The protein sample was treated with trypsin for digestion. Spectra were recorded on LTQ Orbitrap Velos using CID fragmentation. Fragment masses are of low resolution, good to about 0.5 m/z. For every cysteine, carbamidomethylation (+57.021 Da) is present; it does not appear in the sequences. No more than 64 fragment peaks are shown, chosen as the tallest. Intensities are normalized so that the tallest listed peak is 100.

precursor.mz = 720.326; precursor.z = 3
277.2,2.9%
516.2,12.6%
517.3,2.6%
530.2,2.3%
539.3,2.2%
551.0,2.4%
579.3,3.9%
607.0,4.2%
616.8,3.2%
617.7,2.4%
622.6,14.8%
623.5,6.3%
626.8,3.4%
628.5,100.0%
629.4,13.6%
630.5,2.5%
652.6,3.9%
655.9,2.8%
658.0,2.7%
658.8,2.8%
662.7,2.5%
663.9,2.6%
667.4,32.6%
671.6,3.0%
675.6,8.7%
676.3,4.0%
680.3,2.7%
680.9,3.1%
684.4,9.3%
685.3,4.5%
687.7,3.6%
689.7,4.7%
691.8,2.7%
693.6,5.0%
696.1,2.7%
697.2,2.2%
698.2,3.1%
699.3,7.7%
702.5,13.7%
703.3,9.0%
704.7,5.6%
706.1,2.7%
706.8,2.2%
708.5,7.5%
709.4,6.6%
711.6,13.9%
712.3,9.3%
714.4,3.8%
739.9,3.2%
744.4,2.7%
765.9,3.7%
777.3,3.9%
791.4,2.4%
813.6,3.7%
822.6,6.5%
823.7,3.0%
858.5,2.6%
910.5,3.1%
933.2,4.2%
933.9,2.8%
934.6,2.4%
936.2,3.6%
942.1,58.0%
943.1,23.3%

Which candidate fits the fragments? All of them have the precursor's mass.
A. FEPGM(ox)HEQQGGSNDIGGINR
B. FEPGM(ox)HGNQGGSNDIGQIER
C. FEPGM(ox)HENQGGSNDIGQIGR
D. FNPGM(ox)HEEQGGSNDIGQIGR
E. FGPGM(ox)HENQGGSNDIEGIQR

A: FEPGM(ox)HEQQGGSNDIGGINR. Matches (b and y ions) = 15 for A, 4 for B, 5 for C, 1 for D and 1 for E.

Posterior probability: 0.98
Fragment assignments:
628.5	y18+++
942.1	y18++
622.6	y18-H2O+++ or y18-NH3+++
516.2	y5+
277.2	b2+
744.4	y7+
858.5	y8+
517.3	y5+ 13C